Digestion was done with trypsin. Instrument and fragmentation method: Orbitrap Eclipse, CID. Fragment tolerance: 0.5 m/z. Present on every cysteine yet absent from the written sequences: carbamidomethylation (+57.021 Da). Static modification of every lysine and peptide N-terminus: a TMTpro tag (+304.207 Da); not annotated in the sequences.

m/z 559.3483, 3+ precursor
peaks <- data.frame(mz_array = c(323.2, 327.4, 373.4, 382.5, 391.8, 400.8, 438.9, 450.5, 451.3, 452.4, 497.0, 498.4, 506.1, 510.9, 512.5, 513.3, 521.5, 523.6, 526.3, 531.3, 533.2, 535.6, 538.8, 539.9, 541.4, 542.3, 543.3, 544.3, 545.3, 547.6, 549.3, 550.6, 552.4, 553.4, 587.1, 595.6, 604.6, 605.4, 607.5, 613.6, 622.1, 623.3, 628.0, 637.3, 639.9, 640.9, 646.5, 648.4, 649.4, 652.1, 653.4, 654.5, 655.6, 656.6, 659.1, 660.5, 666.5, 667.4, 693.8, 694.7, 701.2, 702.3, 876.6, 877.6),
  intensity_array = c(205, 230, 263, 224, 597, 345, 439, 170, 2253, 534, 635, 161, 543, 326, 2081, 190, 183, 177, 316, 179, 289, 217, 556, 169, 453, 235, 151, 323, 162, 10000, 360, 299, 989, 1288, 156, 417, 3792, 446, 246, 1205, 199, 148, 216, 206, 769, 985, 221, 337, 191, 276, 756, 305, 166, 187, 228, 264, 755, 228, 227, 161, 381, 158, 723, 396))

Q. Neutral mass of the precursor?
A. 1675.023 Da, i.e. (m/z − 1.00728) × 3.

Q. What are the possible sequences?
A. FLTPLFTTK (99%)

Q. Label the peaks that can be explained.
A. 400.8 y4^2+, 451.3 y1, 512.5 b6^2+, 547.6 y7-18^2+, 552.4 y2, 553.4 prec-18^3+, 604.6 b8-18^2+, 613.6 b8^2+, 648.4 b3-18, 653.4 y3, 654.5 y3 M+1, 666.5 b3, 667.4 b3 M+1, 876.6 b5, 877.6 b5 M+1

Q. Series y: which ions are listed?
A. y1, y2, y3 and y4.

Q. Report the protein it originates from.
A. Ammonium transporter Rh type A (RHAG, Q02094), residues 313 to 321.

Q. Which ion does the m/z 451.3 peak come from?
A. The annotation at m/z 451.3 is y1, which stands for the last residue (K), charge 1+.

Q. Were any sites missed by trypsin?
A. Zero missed sites.